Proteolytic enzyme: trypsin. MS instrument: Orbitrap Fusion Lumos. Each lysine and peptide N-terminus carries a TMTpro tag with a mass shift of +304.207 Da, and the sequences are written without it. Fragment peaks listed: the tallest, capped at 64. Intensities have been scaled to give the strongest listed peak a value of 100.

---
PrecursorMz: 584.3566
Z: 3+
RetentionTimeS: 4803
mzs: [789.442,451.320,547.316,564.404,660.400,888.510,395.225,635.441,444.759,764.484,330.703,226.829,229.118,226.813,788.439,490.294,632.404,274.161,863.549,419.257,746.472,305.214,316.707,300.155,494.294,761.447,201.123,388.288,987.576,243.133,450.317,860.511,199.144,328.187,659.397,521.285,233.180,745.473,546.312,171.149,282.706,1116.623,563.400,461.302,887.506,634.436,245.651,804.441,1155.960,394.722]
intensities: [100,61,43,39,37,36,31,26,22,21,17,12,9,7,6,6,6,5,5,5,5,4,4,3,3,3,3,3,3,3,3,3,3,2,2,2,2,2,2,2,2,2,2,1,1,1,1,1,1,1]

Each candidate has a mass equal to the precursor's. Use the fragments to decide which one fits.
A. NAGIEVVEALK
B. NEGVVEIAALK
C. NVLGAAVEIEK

A
Matched fragment ions of the b and y series: 14 for A, 6 for B and 2 for C.

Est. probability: 99%
Annotation: int(VV-28) at 171.149, int(VV) at 199.144, int(EV-28) at 201.123, int(EV) at 229.118, int(IE) at 243.133, y2^2 at 282.706, int(GIE) at 300.155, cleaved tag at 305.214, int(EVV) at 328.187, b1 at 419.257, y1 at 451.320, b2 at 490.294, b3 at 547.316, y2 at 564.404, a4 at 632.404, y3 at 635.441, b4 at 660.400, y4-18 at 746.472, a5 at 761.447, y4 at 764.484, b5 at 789.442, a6 at 860.511, y5 at 863.549, b6 at 888.510, b7 at 987.576, b8 at 1116.623